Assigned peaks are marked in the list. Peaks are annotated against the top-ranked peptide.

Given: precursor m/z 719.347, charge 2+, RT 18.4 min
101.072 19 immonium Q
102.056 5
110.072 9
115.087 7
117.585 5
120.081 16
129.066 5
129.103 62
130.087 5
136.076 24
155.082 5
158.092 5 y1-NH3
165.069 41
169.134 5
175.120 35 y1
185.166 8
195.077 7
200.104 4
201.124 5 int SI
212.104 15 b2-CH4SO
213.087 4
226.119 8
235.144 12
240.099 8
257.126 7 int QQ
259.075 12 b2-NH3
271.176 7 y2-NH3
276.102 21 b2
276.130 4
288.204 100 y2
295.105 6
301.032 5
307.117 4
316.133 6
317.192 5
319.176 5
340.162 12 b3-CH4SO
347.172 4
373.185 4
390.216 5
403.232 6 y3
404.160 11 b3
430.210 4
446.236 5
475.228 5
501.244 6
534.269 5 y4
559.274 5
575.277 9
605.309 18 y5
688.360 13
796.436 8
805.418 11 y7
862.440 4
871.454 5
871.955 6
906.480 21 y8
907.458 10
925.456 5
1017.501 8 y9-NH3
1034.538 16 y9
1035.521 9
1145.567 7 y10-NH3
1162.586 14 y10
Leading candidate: M(ox)QQQTSIAMDIR
How sure: 99%
Other candidates: none
Mods: oxidation on M1 | Chemical formula: C57H100N18O21S2 | Calculated monoisotopic mass: 1436.6752 Da | Intensity explained: 49% | Bond coverage: 9 of 11 | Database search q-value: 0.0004 | Observed mass: 1436.679 Da

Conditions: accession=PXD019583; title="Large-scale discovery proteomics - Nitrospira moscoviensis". Species: Nitrospira moscoviensis. Sample conditions: strain: M-1; genome: NZ_CP011801.1; material: cells; medium: NOB mineral salts medium with nitrite; setting: membrane bioreactor, steady state; extract: membrane protein fraction (DDM solubilised). Protein cleavage by trypsin. Data acquired on Q Exactive.